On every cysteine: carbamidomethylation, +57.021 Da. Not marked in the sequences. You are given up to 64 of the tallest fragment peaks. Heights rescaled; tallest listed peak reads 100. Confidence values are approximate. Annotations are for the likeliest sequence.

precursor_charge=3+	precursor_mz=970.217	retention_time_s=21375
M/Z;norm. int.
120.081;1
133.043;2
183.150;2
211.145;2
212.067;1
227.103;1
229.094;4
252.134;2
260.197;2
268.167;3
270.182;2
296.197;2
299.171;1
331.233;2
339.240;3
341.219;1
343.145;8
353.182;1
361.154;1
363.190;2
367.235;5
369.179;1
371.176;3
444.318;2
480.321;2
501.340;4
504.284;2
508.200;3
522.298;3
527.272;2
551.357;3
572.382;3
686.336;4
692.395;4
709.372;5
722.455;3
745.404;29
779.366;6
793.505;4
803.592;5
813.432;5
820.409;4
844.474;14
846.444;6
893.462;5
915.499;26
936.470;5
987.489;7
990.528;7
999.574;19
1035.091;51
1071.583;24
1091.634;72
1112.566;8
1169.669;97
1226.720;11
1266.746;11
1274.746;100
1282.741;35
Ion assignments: y25²⁺ = 1274.746 | y21²⁺ = 1091.634 | y20²⁺ = 1035.091 | y19²⁺ = 999.574 | y13 = 1266.746 | b3-H2O = 343.145 | int(PIGV) = 367.235 | b7-H2O = 709.372 | b15-NH3²⁺ = 813.432 | y5 = 501.340 | int(PIGVIA) = 551.357 | int(CPI) = 371.176 | y6 = 572.382 | int(PIG) = 268.167 | int(PI-CO) = 183.150 | int(PIGVI) = 480.321 | immonium C(cam) = 133.043 | y3 = 331.233 | int(PI) = 211.145 | y4 = 444.318 | y2 = 260.197 | int(IGV) = 270.182 | int(PE) = 227.103 | int(PEAA) = 369.179 | int(GVIA) = 341.219 | int(AVQ) = 299.171 | b3 = 361.154
Possible peptides:
* LSCPIGVIAVIYEARPEAAVQVAGLALK [90%]
Chemical formula: C132H222N34O37S
Monoisotopic mass: 2907.6256 Da
Bond coverage: 10 of 27
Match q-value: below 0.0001
Residues whose order the peaks leave open: L1-C3, P4-V7, V10-R15, P16-V22, L27-K28

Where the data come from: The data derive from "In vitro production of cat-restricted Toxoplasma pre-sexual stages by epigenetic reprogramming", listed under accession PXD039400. Species in the dataset: Homo sapiens and Toxoplasma gondii RH. Sample details: strain: RH AP2XII-1 mAID / AP2XI-2 mAID; material: infected human foreskin fibroblast cells; genotype: AP2XII-1 and AP2XI-2 conditional double knockdown (auxin-inducible degron); treatment: indole-3-acetic acid (AP2 depletion); time: 48 h; medium: DMEM with 10% fetal bovine serum. Proteolysis: trypsin. For these measurements the instrument was Q Exactive HF.